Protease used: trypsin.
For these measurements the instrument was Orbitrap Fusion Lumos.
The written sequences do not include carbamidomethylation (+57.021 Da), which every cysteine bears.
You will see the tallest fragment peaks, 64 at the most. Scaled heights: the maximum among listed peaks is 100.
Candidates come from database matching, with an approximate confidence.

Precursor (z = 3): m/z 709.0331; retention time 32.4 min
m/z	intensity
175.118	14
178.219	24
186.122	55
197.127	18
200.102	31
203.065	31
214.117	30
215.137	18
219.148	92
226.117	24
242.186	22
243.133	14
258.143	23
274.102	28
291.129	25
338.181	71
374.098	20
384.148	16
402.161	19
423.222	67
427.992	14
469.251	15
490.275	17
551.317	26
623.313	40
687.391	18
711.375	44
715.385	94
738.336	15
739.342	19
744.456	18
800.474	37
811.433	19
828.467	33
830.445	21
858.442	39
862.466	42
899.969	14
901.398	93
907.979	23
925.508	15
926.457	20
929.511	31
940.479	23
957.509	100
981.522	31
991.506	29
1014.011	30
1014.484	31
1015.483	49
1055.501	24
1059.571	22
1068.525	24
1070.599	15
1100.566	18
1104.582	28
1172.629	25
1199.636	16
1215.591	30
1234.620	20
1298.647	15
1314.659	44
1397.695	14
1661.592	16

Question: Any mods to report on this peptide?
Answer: Modified: yes (oxidation on M12).

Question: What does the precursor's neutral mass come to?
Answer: Taking the proton mass 1.00728 off the m/z and then multiplying by 3 gives 2124.077 Da.

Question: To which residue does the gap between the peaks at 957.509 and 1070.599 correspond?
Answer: The step is 113.090; leucine or isoleucine (L/I) has residue mass 113.084 and matches it.

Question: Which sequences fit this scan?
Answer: VFSRPQIELEDM[Oxidation]LKFEK
Est. probability: 0.99

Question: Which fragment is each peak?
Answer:
m/z 219.148: a2+
m/z 258.143: y2-H2O+
m/z 423.222: y3+
m/z 469.251: internal SRPQ
m/z 490.275: b4+
m/z 551.317: y4+
m/z 687.391: a6+
m/z 715.385: b6+
m/z 800.474: a7+
m/z 811.433: y6+
m/z 828.467: b7+
m/z 862.466: y7-CH4SO+
m/z 926.457: y7+
m/z 929.511: a8+
m/z 940.479: b8-NH3+
m/z 957.509: b8+
m/z 991.506: y8-CH4SO+
m/z 1055.501: y8+
m/z 1070.599: b9+
m/z 1104.582: y9-CH4SO+
m/z 1199.636: b10+
m/z 1314.659: b11+
m/z 1397.695: b12-CH4SO+
Another precursor seems to contribute: SDAQIYDGLDYR, 2+, precursor 708.32. Ions: y1+ 175.118, b2+ 203.065, b3+ 274.102, y2+ 338.181, b4+ 402.161, y5+ 623.313, y6+ 738.336, y7+ 901.398, y8+ 1014.484